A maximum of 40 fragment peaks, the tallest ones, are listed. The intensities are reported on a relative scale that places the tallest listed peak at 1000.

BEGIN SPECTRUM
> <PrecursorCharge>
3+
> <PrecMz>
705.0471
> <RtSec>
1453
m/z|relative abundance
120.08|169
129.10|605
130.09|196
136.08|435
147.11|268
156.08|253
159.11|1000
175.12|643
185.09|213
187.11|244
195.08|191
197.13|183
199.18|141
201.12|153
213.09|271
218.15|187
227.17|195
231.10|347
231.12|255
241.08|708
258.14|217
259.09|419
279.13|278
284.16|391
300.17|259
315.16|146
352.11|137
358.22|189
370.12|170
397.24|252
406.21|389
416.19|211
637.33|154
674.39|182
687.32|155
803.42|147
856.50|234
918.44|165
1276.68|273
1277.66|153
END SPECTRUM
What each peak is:
129.10 y1-H2O
130.09 y1-NH3
136.08 Y immonium
147.11 y1
159.11 a2
187.11 b2
201.12 y2-NH3
218.15 y2
258.14 ASV internal
315.16 b3
1276.68 y11
Putative peptide: SVQASVKHPYEVAIKEEAK, probability 90%
Elemental formula: C94H153N25O30
Calculated monoisotopic mass: 2112.1215 Da
Mass error: -1.0 ppm
Explained intensity: 33%
Source protein: Peroxisomal bifunctional enzyme (Ehhadh, Q9DBM2)
Taxon: Mus musculus
Order taken from the database: S1-V2, A4-H8, P9-E17

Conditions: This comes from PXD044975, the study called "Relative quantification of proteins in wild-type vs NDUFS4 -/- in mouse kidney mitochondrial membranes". Source organism: Mus musculus. The sample: material: kidney mitochondrial membranes; genotype: wild type; health: healthy; time: age 4-5 weeks. The proteins had been digested by trypsin. Run on Q Exactive HF, fragmented with HCD.